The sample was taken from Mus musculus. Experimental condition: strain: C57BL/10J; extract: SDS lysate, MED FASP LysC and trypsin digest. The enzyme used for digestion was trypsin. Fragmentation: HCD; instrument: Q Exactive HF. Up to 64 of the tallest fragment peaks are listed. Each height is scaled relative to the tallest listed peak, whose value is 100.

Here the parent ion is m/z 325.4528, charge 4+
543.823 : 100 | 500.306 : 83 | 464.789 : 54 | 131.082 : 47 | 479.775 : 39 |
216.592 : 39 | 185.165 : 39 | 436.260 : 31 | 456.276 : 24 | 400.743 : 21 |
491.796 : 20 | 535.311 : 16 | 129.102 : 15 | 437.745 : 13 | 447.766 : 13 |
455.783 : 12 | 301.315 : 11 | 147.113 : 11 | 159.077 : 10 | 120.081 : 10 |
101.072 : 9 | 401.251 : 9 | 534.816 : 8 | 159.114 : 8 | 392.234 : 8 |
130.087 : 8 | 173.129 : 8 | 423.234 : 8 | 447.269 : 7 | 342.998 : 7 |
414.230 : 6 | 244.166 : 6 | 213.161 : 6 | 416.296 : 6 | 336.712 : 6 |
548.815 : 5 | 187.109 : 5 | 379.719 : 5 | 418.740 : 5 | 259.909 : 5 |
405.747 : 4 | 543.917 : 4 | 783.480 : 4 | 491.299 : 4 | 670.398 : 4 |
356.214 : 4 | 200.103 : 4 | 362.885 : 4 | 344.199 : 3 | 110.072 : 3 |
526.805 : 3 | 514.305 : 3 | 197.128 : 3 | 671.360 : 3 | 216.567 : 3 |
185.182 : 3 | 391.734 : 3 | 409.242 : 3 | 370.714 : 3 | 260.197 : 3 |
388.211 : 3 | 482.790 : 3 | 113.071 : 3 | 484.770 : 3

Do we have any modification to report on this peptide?
None.

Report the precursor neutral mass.
1297.782 Da = 4 × (m/z − 1.00728).

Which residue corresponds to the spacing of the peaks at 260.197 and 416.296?
Here the gap is 156.099, a match for arginine (R) with its residue mass of 156.101.

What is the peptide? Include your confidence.
LVSAQIRDRLK
Posterior probability: 99%

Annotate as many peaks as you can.
imm(Q): 101.072
y1-H2O: 129.102
y1-NH3: 130.087
int SA-CO: 131.082
y1: 147.113
int SA: 159.077
int VS-CO: 159.114
a2: 185.165
int VS: 187.109
int AQ: 200.103
b2: 213.161
y2: 260.197
y9+++: 362.885
y3: 416.296
y7-H2O++: 455.783
y7-NH3++: 456.276
y7++: 464.789
y8-H2O++: 491.299
y8-NH3++: 491.796
y8++: 500.306
y9-H2O++: 534.816
y9-NH3++: 535.311
y9++: 543.823
y5-NH3: 670.398
y6-NH3: 783.480